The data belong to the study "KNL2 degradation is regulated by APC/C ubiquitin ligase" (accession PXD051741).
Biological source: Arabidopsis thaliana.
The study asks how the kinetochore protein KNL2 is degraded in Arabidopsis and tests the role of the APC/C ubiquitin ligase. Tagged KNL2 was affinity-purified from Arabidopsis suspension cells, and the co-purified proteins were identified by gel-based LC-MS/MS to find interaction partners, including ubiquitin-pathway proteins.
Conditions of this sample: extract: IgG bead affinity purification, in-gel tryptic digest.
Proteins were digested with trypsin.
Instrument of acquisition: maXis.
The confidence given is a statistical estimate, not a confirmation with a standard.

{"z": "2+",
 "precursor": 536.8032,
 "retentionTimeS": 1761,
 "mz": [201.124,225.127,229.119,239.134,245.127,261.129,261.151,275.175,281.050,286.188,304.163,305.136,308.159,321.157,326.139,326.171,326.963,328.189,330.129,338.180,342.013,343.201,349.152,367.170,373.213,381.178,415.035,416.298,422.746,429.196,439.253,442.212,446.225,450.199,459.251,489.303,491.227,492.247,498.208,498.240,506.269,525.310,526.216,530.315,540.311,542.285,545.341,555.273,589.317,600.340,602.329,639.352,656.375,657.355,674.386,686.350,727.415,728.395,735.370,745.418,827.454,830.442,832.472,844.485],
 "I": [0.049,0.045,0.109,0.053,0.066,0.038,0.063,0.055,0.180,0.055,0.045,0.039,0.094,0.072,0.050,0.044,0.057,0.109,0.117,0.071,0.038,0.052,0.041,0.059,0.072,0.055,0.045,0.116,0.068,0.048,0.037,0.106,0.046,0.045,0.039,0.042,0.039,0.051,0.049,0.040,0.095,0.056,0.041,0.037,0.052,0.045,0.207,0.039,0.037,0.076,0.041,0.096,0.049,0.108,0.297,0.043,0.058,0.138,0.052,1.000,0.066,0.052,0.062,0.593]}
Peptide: DIVAEELKR
Certainty: secure
Alternative assignments: none close
Elemental formula: C46H81N13O16
Calculated mass: 1071.5924 Da
Bond coverage: 5 of 8
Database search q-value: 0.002
Precursor neutral mass: 1071.592 Da
Ions assigned:
m/z 201.12: a2
m/z 229.12: b2
m/z 286.19: y2-17
m/z 328.19: b3
m/z 330.13: internal-AEE
m/z 373.21: y6^2
m/z 416.30: y3
m/z 422.75: y7^2
m/z 429.20: internal-VAEE
m/z 545.34: y4
m/z 656.38: y5-18
m/z 657.36: y5-17
m/z 674.39: y5
m/z 727.42: y6-18
m/z 728.40: y6-17
m/z 745.42: y6
m/z 827.45: y7-17
m/z 844.49: y7